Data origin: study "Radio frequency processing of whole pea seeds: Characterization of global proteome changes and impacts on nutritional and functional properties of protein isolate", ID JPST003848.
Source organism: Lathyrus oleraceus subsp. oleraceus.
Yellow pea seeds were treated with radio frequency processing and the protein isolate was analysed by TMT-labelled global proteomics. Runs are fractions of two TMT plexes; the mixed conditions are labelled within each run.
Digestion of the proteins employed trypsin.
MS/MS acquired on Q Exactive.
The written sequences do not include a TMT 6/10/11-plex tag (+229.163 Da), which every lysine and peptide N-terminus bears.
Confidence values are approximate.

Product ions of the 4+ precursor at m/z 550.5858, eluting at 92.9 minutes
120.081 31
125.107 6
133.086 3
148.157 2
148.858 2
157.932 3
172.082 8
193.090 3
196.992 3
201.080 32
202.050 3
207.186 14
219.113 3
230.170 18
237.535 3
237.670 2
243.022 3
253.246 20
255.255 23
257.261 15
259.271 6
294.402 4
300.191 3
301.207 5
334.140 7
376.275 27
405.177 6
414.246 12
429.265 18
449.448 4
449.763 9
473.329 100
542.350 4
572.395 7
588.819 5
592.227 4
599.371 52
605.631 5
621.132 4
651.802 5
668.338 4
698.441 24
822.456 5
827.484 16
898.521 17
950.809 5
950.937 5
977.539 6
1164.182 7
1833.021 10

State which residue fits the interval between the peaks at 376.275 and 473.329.
Spacing 97.054 -> proline (P), residue mass 97.053.

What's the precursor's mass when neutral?
Evaluating 4 × (m/z − 1.00728) gives 2198.314 Da.

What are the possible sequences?
- AQLGVEAFADALLVVPK, 99%

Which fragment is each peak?
| m/z | ion |
|---|---|
| 376.275 | y1 |
| 473.329 | y2 |
| 572.395 | y3 |
| 301.207 | b1 |
| 429.265 | b2 |
| 542.350 | b3 |
| 599.371 | b4 |
| 698.441 | b5 |
| 827.484 | b6 |
| 898.521 | b7 |
| 219.113 | internal-AF |
| 334.140 | internal-FAD |
| 405.177 | internal-AFAD |
| 120.081 | imm(F) |
| 230.170 | intact tag |

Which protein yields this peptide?
T-complex protein 1 subunit zeta 2 (KIW84_036264, A0A9D4Y537, Pisum sativum), residues 437 to 453.